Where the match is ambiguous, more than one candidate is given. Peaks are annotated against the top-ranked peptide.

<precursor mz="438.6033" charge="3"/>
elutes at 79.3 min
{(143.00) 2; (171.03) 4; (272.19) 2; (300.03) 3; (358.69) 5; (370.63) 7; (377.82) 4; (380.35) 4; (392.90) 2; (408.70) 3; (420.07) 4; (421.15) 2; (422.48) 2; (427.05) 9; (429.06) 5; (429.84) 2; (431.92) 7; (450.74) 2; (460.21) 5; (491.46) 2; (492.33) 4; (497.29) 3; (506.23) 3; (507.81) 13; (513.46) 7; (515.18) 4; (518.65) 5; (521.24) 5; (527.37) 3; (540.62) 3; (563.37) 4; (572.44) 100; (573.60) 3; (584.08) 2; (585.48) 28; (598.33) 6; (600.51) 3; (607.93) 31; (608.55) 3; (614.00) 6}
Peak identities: 598.33: y6+, 507.81: y9++, 572.44: y10++, 607.93: y11++, 171.03: b2+, 272.19: a3+
Proposed peptide: VAEFLRPGIALK
Posterior probability: 0.99
Mods: none
Chemical formula: C62H104N16O15
Theoretical neutral mass: 1312.7867 Da
Share of listed intensity explained: 50%
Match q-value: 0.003
Protein: Villin-2 (KIW84_032499, A0A9D4XV13)
Location: 579-590
Measured neutral mass: 1312.788 Da

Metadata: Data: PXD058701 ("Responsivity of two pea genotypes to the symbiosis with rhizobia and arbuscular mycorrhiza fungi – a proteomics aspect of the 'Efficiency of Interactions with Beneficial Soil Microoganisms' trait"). Derived from Lathyrus oleraceus. Roots ground frozen, phenol extraction with methanol/ammonium acetate precipitation, TCEP/iodoacetamide, trypsin digestion, C18 stage-tip cleanup; label-free nanoLC (PepMap C18) DDA on LTQ-Orbitrap XL. Digestion of the proteins employed trypsin. Fragmented by CID. Fragment m/z values are accurate only to about 0.5.